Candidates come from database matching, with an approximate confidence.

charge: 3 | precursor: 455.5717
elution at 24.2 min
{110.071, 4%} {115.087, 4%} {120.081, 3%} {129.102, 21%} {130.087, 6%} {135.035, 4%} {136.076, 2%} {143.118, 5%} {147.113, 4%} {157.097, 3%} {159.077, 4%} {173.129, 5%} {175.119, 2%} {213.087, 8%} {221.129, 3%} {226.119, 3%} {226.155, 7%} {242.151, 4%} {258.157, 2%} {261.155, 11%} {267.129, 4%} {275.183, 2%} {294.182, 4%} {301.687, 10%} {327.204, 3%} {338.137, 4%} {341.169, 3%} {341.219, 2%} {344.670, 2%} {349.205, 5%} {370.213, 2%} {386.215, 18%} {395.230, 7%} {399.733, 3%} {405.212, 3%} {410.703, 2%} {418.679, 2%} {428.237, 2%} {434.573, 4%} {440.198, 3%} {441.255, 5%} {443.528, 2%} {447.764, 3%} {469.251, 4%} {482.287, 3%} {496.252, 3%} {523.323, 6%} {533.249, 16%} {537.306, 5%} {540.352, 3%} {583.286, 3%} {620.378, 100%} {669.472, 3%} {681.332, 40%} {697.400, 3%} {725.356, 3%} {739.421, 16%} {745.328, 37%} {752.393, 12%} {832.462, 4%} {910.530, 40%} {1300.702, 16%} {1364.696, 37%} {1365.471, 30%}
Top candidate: RTQM[+15.9949]PDPKTFK
Match confidence: 0.99
Modifications: oxidation on M4
Elemental formula: C59H97N17O18S
Monoisotopic mass: 1363.6918 Da
Error: +1.1 ppm
Backbone bonds with an ion: 8 of 10
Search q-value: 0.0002
Species: Homo sapiens
Measured neutral mass: 1363.693 Da
Interpreted peaks:
- 147.113: y1
- 294.182: y2
- 395.230: y3
- 523.323: y4
- 620.378: y5
- 832.462: y7
- 258.157: b2
- 386.215: b3
- 533.249: b4
- 267.129: b4++
- 745.328: b6
- 129.102: y1-H2O
- 130.087: y1-NH3
- 301.687: y5-H2O++
- 469.251: b4-CH4SO
- 681.332: b6-CH4SO
- 1364.696: parent
- 327.204: PKT internal
- 120.081: imm(F)

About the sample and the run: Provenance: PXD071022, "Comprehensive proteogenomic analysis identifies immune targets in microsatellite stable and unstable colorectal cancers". The sample was taken from Homo sapiens. Sample conditions: material: primary tumor tissue (colon); clinical group: colorectal adenocarcinoma; extract: HLA class I peptides (W6/32 immunoprecipitation). The analysis was done without digesting the sample with a protease. Spectrometer: Orbitrap Ascend.